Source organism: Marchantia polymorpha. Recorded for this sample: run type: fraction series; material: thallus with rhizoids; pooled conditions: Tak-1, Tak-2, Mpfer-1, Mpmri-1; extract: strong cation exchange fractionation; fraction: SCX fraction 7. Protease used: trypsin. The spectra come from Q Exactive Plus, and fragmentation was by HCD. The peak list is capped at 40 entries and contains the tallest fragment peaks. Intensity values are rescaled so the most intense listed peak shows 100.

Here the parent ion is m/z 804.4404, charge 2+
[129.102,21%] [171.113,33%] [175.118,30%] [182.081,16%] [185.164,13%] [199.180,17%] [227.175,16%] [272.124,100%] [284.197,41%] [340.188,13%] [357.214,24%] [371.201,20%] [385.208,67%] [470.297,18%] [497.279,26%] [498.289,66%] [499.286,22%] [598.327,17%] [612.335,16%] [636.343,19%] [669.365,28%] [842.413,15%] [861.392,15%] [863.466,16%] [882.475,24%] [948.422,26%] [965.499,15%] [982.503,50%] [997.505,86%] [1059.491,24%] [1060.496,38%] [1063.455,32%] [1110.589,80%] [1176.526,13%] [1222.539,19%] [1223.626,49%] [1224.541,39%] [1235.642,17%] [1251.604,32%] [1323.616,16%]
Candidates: {"GDVILIDNVAVQHSK": 0.99}
Mods: none
Calculated mass: 1606.8679 Da
Precursor mass error: -1.0 ppm
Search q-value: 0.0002
Identified fragments:
129.102: y(1)-H2O
171.113: internal VA
199.180: internal IL-CO
227.175: internal IL
272.124: b(3)
357.214: a(4)
371.201: y(3)
385.208: b(4)
470.297: a(5)
498.289: b(5)
598.327: y(5)
612.335: y(11)++
669.365: y(6)
882.475: y(8)
997.505: y(9)
1110.589: y(10)